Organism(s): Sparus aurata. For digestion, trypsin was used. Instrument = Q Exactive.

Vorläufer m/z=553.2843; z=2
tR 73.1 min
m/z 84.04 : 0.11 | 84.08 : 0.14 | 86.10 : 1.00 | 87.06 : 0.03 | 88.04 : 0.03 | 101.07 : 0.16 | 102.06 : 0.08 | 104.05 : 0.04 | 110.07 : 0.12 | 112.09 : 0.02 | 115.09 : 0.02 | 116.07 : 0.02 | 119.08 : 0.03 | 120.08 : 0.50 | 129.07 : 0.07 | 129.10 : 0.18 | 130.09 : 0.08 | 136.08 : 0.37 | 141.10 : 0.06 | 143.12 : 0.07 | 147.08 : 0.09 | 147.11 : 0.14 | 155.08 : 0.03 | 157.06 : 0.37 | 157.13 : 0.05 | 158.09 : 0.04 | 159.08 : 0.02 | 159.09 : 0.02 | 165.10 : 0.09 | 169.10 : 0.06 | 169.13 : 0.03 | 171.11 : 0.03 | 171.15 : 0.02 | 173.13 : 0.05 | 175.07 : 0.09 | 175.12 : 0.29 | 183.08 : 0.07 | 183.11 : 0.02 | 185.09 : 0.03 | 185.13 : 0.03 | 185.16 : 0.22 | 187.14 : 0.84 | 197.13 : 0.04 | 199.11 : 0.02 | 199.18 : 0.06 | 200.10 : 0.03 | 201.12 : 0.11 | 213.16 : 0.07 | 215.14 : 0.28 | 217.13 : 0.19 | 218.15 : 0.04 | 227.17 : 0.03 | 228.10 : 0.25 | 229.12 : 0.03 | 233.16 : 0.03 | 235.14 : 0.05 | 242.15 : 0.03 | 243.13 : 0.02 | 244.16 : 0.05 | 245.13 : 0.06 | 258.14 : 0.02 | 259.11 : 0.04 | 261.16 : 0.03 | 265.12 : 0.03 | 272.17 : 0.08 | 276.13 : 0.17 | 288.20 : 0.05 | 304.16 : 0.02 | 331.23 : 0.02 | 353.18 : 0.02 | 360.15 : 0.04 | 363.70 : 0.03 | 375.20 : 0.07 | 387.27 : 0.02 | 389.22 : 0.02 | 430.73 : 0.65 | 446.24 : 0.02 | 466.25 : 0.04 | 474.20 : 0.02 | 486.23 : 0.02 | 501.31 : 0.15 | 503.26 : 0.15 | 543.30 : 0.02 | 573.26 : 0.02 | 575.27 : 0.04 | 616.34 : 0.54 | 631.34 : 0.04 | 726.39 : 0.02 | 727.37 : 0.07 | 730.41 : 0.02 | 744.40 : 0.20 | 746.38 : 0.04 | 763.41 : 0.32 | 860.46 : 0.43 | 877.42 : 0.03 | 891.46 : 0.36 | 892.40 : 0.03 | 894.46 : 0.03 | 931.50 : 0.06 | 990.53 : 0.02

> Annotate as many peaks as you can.
immonium L/I (86.10) | immonium N (87.06) | immonium D (88.04) | immonium R-NH3 (112.09) | immonium F (120.08) | int. AP-CO (141.10) | a2 (147.08) | b2-H2O (157.06) | y1-NH3 (158.09) | int. SA (159.08) | int. AP (169.10) | b2 (175.07) | y1 (175.12) | int. VL-CO (185.16) | int. VL (213.16) | int. PF-CO (217.13) | b3-H2O (228.10) | int. PF (245.13) | y2 (288.20) | int. PFD (360.15) | y3 (387.27) | y7^2 (430.73) | y8^2 (466.25) | int. PFDN (474.20) | y4 (501.31) | int. PFDNV (573.26) | y5 (616.34) | y6-NH3 (746.38) | y6 (763.41) | y7 (860.46) | y8 (931.50)

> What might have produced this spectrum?
SSAPFDNVLR - confident, 99%

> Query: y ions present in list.
y1, y2, y3, y4, y5, y6, y7 and y8.